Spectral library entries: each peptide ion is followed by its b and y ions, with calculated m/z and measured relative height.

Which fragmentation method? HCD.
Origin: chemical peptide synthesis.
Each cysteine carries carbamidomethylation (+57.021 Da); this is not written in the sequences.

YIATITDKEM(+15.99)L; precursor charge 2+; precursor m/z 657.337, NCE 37
132.10 4 y1
277.15 100 b2
279.14 13 y2
348.19 18 b3
408.18 6 y3
449.24 6 b4
518.27 2 b9 2+
519.26 1 y9 2+
536.27 28 y4
651.30 29 y5
752.35 50 y6
865.43 14 y7
966.48 9 y8
1035.54 1 b9
1037.52 21 y9
1150.60 1 y10

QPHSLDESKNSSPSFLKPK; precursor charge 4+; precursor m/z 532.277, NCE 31
147.11 37 y1
243.18 15 y4 2+
244.17 65 y2
316.71 20 y5 2+
372.26 33 y3
408.75 100 y7 2+
440.58 20 y12 3+
485.34 76 y4
511.75 15 b9 2+
552.81 19 y10 2+
585.62 15 b16 3+
588.64 15 y16 3+
628.31 14 b17 3+
632.41 59 y5
634.33 27 y17 3+
655.80 56 b12 2+
660.67 22 b18 3+
666.68 50 y18 3+
678.32 27 b6
719.45 50 y6
747.84 20 b14 2+
816.50 32 y7

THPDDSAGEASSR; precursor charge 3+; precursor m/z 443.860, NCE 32
175.12 19 y1
239.11 36 b2
262.15 14 y2
349.18 48 y3
420.22 100 y4
549.26 15 y5
606.28 55 y6
653.25 19 b6
677.32 11 y7
781.31 18 b8

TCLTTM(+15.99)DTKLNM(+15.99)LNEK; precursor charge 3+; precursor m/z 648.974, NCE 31
147.11 10 y1
262.09 100 b2
276.16 8 y2
375.17 16 b3
390.20 14 y3
476.22 6 b4
503.27 9 y8 2+
503.28 9 y4
553.80 15 y9 2+
611.31 6 y10 2+
650.32 3 y5
684.83 13 y11 2+
735.35 33 y12 2+
764.36 15 y6
785.88 82 y13 2+
842.42 86 y14 2+
877.44 20 y7
922.43 11 y15 2+
1005.54 6 y8
1106.59 7 y9
1221.61 6 y10

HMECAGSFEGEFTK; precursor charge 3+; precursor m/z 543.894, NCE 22
147.11 7 y1
248.16 5 y2
279.59 8 b4 2+
315.11 25 b5 2+
343.62 7 b6 2+
387.14 26 b7 2+
429.21 50 y7 2+
525.19 7 b9 2+
558.18 33 b4
581.29 100 y5
629.22 23 b5
686.24 44 b6
710.34 97 y6
773.27 57 b7
857.40 65 y7
920.34 22 b8
944.44 19 y8
1001.46 8 y9